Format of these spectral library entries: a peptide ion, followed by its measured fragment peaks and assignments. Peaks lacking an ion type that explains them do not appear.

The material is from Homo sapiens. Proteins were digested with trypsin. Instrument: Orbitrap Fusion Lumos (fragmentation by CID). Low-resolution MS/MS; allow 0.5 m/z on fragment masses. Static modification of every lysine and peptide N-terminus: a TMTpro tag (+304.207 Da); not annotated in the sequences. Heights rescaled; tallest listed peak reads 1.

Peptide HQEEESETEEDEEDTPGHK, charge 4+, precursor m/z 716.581
productMz = 442.2 | int = 0.29 | ion = b1
productMz = 479.2 | int = 0.81 | ion = b5²⁺
productMz = 522.7 | int = 0.66 | ion = b6²⁺
productMz = 666.6 | int = 0.50 | ion = y9²⁺
productMz = 702.3 | int = 0.33 | ion = b9²⁺
productMz = 730.9 | int = 0.45 | ion = y10²⁺
productMz = 742.4 | int = 0.23 | ion = y4
productMz = 795.2 | int = 0.96 | ion = y11²⁺
productMz = 824.5 | int = 0.21 | ion = b11²⁺
productMz = 845.7 | int = 1.00 | ion = y12²⁺
productMz = 910.6 | int = 0.35 | ion = y13²⁺
productMz = 954.2 | int = 0.63 | ion = y14²⁺
productMz = 1011.1 | int = 0.23 | ion = b14²⁺
productMz = 1018.4 | int = 0.25 | ion = y15²⁺
productMz = 1147.8 | int = 0.22 | ion = y17²⁺
Reliability: very strong

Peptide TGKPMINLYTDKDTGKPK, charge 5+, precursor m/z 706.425
productMz = 448.2 | int = 0.10 | ion = b3²⁺
productMz = 548.2 | int = 0.11 | ion = y2
productMz = 562.6 | int = 0.18 | ion = b5²⁺
productMz = 569.7 | int = 0.12 | ion = y5²⁺
productMz = 797.7 | int = 0.12 | ion = b13³⁺
productMz = 844.0 | int = 1.00 | ion = y7²⁺
Reliability: very strong

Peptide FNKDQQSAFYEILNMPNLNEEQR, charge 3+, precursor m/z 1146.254
productMz = 557.2 | int = 0.45 | ion = b4²⁺
productMz = 675.1 | int = 0.13 | ion = y5
productMz = 919.3 | int = 0.23 | ion = b10²⁺
productMz = 970.6 | int = 0.21 | ion = a3
productMz = 983.8 | int = 0.58 | ion = b11²⁺
productMz = 999.3 | int = 1.00 | ion = y8
productMz = 1000.2 | int = 0.48 | ion = y8 iso1
productMz = 1040.2 | int = 0.35 | ion = b12²⁺
productMz = 1096.9 | int = 0.42 | ion = b13²⁺
productMz = 1113.4 | int = 0.14 | ion = b4 or y9-NH3
productMz = 1130.3 | int = 0.18 | ion = y9
productMz = 1154.5 | int = 0.36 | ion = b14²⁺
productMz = 1219.4 | int = 0.55 | ion = b15²⁺
productMz = 1244.5 | int = 0.40 | ion = y10
productMz = 1245.3 | int = 0.29 | ion = y10 iso1
productMz = 1268.3 | int = 0.15 | ion = b16²⁺
productMz = 1325.3 | int = 0.21 | ion = b17²⁺
productMz = 1357.5 | int = 0.37 | ion = y11
productMz = 1358.3 | int = 0.18 | ion = y11 iso1
productMz = 1470.7 | int = 0.14 | ion = y12
productMz = 1503.4 | int = 0.21 | ion = b20²⁺
Reliability: very strong

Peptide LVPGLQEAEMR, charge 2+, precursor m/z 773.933
productMz = 288.9 | int = 0.05 | ion = y2-NH3
productMz = 306.2 | int = 0.16 | ion = y2
productMz = 390.1 | int = 0.09 | ion = a1
productMz = 418.2 | int = 0.69 | ion = b1
productMz = 489.2 | int = 0.13 | ion = a2
productMz = 506.1 | int = 0.17 | ion = y4
productMz = 517.2 | int = 0.80 | ion = b2
productMz = 518.1 | int = 0.05 | ion = b2 iso1
productMz = 912.4 | int = 0.05 | ion = b6
productMz = 933.2 | int = 0.05 | ion = y8
productMz = 1030.3 | int = 1.00 | ion = y9
productMz = 1031.3 | int = 0.19 | ion = y9 iso1
productMz = 1041.5 | int = 0.09 | ion = b7
productMz = 1129.3 | int = 0.42 | ion = y10
productMz = 1130.2 | int = 0.07 | ion = y10 iso1
productMz = 1241.5 | int = 0.19 | ion = b9
productMz = 1242.5 | int = 0.05 | ion = b9 iso1
Reliability: very strong